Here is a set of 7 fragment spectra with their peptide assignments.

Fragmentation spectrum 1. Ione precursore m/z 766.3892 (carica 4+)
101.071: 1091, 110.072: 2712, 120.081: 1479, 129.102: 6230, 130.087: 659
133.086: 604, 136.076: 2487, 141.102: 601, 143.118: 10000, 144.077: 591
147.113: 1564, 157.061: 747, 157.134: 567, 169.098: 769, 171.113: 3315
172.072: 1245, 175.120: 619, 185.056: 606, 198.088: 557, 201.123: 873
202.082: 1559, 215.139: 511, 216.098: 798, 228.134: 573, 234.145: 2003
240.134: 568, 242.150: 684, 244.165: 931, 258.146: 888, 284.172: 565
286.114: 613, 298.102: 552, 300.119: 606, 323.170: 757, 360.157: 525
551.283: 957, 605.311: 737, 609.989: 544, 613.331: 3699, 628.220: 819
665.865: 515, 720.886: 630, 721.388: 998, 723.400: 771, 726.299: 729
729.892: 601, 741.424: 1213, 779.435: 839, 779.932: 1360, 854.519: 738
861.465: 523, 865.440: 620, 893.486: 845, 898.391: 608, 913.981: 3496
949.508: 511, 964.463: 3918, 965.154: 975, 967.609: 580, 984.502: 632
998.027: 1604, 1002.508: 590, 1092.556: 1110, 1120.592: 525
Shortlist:
  GLSNSTEELHPAPPQIDAIKPFDELESK: 90%
Theoretical neutral mass: 3061.5244 Da
Intensity explained: 60%
Observed mass: 3061.528 Da
Labelled peaks: 143.12 [a2] | 129.10 [y1-H2O] | 964.46 [y8] | 913.98 [y16++] | 171.11 [b2] | 110.07 [Imm-H] | 234.15 [y2] | 998.03 [y18++] | 147.11 [y1] | 202.08 [internal SN] | 120.08 [Imm-F] | 1092.56 [y9] | 101.07 [Imm-Q] | 551.28 [internal PPQID] | 258.15 [b3] | 201.12 [internal LS] | 169.10 [internal PA] | 323.17 [internal PPQ] | 605.31 [y5] | 242.15 [internal QI] | 130.09 [y1-NH3] | 141.10 [internal PA-CO] | 1002.51 [y27+++] | 240.13 [b3-H2O] | 360.16 [internal PFD]

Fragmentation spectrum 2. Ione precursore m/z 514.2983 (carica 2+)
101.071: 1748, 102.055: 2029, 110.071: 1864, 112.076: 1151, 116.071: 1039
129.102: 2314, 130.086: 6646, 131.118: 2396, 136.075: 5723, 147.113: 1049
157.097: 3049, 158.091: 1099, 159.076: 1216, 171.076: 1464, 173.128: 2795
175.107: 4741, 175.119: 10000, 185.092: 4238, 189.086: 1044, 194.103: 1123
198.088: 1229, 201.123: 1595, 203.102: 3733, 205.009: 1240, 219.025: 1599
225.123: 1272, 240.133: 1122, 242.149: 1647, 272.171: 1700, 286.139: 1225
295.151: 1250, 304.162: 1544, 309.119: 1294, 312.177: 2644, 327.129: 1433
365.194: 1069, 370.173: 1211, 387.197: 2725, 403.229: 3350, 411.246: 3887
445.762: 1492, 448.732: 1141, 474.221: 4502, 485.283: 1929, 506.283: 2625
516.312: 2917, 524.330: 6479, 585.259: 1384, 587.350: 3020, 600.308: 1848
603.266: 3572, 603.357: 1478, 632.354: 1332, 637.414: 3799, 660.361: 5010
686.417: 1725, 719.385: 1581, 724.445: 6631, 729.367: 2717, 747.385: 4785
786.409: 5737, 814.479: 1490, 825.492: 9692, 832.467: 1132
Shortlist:
  TTTSLLVHR: 99%
Theoretical neutral mass: 1026.5822 Da
Intensity explained: 36%
Observed mass: 1026.582 Da
Labelled peaks: 175.12 [y1] | 825.49 [y7] | 724.45 [y6] | 524.33 [y4] | 175.11 [a2] | 185.09 [b2-H2O] | 411.25 [y3] | 637.41 [y5] | 203.10 [b2] | 312.18 [y2] | 110.07 [Imm-H] | 295.15 [y2-NH3] | 286.14 [b3-H2O] | 158.09 [y1-NH3]

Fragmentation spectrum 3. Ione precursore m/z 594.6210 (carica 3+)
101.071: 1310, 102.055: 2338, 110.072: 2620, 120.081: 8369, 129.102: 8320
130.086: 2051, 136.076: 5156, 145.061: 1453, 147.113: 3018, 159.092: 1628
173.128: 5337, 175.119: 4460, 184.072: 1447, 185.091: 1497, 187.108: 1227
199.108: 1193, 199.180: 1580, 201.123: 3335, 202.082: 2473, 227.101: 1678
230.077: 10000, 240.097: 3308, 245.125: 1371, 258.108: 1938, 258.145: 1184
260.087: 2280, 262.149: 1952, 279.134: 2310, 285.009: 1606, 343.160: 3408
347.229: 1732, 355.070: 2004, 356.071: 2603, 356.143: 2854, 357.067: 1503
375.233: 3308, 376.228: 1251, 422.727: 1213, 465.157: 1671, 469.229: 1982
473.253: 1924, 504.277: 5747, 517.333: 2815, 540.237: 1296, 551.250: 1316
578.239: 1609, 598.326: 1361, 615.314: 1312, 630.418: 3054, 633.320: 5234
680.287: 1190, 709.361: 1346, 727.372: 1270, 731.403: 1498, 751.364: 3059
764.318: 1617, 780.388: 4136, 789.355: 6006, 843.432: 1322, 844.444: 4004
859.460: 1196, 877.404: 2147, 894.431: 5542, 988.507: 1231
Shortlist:
  KMNVSNDVNFEELSR: 99%
Theoretical neutral mass: 1780.8414 Da
Intensity explained: 31%
Observed mass: 1780.841 Da
Labelled peaks: 120.08 [Imm-F] | 789.36 [b7] | 504.28 [y4] | 894.43 [y7] | 633.32 [y5] | 175.12 [y1] | 780.39 [y6] | 375.23 [y3] | 102.06 [Imm-E] | 877.40 [y7-NH3] | 262.15 [y2] | 473.25 [b4] | 245.13 [y2-NH3] | 615.31 [y5-H2O]

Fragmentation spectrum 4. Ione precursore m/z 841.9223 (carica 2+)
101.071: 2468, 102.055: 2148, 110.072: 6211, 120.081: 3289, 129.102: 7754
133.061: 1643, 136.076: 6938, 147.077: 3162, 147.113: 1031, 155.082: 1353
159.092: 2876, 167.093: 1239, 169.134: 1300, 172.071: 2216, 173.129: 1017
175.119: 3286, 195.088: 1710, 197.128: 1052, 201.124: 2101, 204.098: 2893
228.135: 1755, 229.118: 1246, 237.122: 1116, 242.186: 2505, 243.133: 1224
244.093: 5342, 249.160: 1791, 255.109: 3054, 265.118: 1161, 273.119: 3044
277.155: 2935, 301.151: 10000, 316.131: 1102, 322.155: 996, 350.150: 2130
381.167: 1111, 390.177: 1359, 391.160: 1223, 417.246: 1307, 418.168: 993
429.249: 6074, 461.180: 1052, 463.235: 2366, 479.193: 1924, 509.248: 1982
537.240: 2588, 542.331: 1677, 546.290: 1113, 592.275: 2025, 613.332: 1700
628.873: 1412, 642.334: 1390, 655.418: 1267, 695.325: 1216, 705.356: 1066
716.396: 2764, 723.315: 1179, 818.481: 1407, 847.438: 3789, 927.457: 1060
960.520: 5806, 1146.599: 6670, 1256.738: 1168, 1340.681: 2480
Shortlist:
  DQVGHWLMGIELER: 99%
Theoretical neutral mass: 1681.8246 Da
Intensity explained: 36%
Observed mass: 1681.830 Da
Labelled peaks: 1146.60 [y9] | 110.07 [Imm-H] | 960.52 [y8] | 244.09 [b2] | 847.44 [y7] | 175.12 [y1] | 159.09 [Imm-W] | 716.40 [y6] | 537.24 [b5] | 1340.68 [y11] | 101.07 [Imm-Q] | 102.06 [Imm-E] | 509.25 [a5] | 642.33 [y10++] | 417.25 [y3] | 695.33 [a6] | 723.32 [b6] | 546.29 [y4] | 381.17 [internal GHW]

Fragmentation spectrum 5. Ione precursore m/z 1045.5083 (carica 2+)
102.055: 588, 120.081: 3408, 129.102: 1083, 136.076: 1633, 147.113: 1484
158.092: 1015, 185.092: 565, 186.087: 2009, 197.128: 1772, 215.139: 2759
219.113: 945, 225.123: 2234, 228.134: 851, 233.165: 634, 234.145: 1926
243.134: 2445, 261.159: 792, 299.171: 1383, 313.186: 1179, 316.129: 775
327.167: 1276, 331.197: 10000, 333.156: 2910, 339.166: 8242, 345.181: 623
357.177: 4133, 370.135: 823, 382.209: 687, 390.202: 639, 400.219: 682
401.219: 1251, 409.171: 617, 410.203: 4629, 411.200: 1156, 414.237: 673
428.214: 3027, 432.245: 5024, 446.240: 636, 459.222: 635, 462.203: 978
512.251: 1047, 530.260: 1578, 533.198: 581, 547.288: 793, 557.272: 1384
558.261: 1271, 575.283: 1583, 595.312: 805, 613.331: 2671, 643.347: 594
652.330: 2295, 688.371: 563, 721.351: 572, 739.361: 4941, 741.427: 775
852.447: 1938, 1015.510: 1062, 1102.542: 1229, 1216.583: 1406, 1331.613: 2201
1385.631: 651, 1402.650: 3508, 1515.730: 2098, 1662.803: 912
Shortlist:
  ELNAFLADNSYISGYTPSK: 99%
Theoretical neutral mass: 2089.0004 Da
Intensity explained: 84%
Observed mass: 2089.002 Da
Labelled peaks: 331.20 [y3] | 339.17 [b3-H2O] | 432.25 [y4] | 739.36 [y7] | 410.20 [b4-H2O] | 357.18 [b3] | 1402.65 [y13] | 120.08 [Imm-F] | 428.21 [b4] | 333.16 [internal NAF] | 215.14 [a2] | 243.13 [b2] | 652.33 [y6] | 225.12 [b2-H2O] | 1331.61 [y12] | 1515.73 [y14] | 186.09 [internal NA] | 852.45 [y8] | 234.15 [y2] | 136.08 [Imm-Y] | 575.28 [b5] | 147.11 [y1] | 1216.58 [y11] | 557.27 [b5-H2O] | 299.17 [internal LNA] | 558.26 [b5-NH3] | 1102.54 [y10] | 313.19 [y3-H2O] | 129.10 [y1-H2O] | 1015.51 [y9] | 158.09 [internal NA-CO] | 219.11 [internal AF] | 1662.80 [y15] | 228.13 [internal LN] | 595.31 [y5] | 547.29 [a5] | 261.16 [internal FL] | 400.22 [a4] | 414.24 [y4-H2O] | 1385.63 [y13-NH3] | 446.24 [internal LNAF] | 233.17 [internal FL-CO] | 409.17 [internal SGYT] | 102.06 [a1] | 721.35 [y7-H2O] | 185.09 [internal PS] | 688.37 [b6]

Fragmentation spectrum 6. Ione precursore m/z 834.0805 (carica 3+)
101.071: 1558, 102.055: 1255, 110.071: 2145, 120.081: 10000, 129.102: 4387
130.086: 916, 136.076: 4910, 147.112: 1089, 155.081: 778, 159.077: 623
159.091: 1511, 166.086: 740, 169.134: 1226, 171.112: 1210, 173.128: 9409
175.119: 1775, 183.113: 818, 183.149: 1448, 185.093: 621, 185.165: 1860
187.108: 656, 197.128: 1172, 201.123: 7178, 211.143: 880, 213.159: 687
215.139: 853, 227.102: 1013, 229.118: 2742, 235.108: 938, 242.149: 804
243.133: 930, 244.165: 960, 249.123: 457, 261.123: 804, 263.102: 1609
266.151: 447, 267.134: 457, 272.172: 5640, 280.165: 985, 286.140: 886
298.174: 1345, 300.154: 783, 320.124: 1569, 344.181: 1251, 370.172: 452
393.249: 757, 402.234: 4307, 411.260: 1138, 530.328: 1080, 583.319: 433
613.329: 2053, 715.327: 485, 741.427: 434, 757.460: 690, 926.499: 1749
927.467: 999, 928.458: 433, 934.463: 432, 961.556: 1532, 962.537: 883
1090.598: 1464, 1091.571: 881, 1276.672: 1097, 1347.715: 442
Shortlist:
  SLFDGLEEFDASVEGFNLKPSAK: 90%
Theoretical neutral mass: 2499.2169 Da
Intensity explained: 47%
Observed mass: 2499.220 Da
Labelled peaks: 120.08 [Imm-F] | 173.13 [a2] | 201.12 [b2] | 129.10 [y1-H2O] | 402.23 [y4] | 320.12 [internal FDG] | 961.56 [y9] | 1090.60 [y10] | 102.06 [Imm-E] | 1276.67 [y12] | 147.11 [y1] | 530.33 [y5] | 130.09 [y1-NH3] | 286.14 [internal DGL] | 183.11 [b2-H2O] | 300.15 [internal GLE] | 757.46 [y7] | 1347.72 [y13] | 934.46 [y17++]

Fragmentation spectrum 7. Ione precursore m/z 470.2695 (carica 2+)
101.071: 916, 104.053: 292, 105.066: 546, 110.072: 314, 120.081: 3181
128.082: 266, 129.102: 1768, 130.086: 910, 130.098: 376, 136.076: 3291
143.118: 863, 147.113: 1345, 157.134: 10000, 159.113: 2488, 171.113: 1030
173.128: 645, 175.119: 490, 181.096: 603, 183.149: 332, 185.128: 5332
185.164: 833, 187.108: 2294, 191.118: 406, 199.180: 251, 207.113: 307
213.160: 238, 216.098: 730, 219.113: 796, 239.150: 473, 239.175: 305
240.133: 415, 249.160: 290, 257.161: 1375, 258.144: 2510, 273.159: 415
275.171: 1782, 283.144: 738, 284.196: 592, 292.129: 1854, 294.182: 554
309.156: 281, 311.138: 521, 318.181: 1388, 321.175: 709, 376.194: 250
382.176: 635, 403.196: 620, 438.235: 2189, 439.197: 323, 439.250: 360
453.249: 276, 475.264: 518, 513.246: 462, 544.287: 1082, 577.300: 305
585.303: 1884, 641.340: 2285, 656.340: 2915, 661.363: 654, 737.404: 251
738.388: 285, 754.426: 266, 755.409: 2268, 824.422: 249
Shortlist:
  ALVAFYQK: 99%
Theoretical neutral mass: 938.5226 Da
Intensity explained: 71%
Observed mass: 938.524 Da
Labelled peaks: 157.13 [a2] | 185.13 [b2] | 136.08 [Imm-Y] | 120.08 [Imm-F] | 656.34 [y5] | 258.14 [y2-NH3] | 755.41 [y6] | 438.24 [y3] | 585.30 [y4] | 292.13 [internal YQ] | 275.17 [y2] | 129.10 [y1-H2O] | 318.18 [internal VAF] | 257.16 [y2-H2O] | 147.11 [y1] | 171.11 [internal VA] | 101.07 [Imm-Q] | 130.09 [y1-NH3] | 143.12 [internal VA-CO] | 185.16 [internal LV-CO] | 219.11 [internal AF] | 283.14 [internal FY-CO] | 382.18 [internal AFY] | 284.20 [b3] | 311.14 [internal FY] | 191.12 [internal AF-CO] | 439.20 [internal FYQ] | 738.39 [y6-NH3] | 213.16 [internal LV]

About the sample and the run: Origin (species): Drosophila melanogaster. The protease here was trypsin. Instrument and fragmentation method: Q Exactive, HCD.